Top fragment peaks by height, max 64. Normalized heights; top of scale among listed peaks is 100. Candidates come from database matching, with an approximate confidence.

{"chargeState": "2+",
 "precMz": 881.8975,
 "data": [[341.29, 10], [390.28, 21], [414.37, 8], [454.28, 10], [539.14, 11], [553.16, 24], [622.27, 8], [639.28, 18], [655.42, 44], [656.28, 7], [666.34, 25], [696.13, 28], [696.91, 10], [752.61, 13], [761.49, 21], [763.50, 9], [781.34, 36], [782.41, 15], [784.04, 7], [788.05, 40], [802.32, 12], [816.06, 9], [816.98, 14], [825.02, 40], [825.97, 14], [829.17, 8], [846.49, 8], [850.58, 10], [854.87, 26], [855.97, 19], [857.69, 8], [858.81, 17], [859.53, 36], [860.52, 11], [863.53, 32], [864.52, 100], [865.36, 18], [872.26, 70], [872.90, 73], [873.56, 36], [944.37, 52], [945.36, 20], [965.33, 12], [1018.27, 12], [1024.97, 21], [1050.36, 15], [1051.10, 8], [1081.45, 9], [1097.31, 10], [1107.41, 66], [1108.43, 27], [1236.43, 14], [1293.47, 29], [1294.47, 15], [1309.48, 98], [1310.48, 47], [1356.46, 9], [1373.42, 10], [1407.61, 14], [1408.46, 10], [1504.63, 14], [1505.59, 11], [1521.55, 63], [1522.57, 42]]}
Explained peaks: 553.16 -> y5, 666.34 -> y6 +L, 781.34 -> y7 +D, 944.37 -> y8 +Y, 1107.41 -> y9 +Y, 1236.43 -> y10 +E, 1293.47 -> y11 +G, 1407.61 -> y12 +N, 1521.55 -> y13 +N, 761.49 -> y13(2+), 1097.31 -> b9, 1373.42 -> b11 +LY, 639.28 -> b6-17, 802.32 -> b7-17, 965.33 -> b8-17, 1356.46 -> b11-17, 872.90 -> precursor-18(2+), 782.41 -> y7 13C, 945.36 -> y8 13C, 1108.43 -> y9 13C, 1294.47 -> y11 13C, 1408.46 -> y12 13C, 1522.57 -> y13 13C
Proposed peptide: IQNNGEYYDLYGGEK (prob. 0.99)
Modified residues: none
Molecular formula: C78H111N19O28
Calculated mass: 1761.7846 Da
Mass error: -2.4 ppm
Share of listed intensity explained: 40%
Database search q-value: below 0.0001
Observed mass: 1761.780 Da
Stretches of unproven order: I1-Q2, G12-K15

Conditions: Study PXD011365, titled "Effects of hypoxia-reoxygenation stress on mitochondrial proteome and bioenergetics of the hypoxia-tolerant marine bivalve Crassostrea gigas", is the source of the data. This one is from Magallana gigas. The sample: material: gill mitochondria; extract: phosphoprotein-enriched mitochondrial proteins. Digestion was done with trypsin. Fragment tolerance: 0.5 m/z.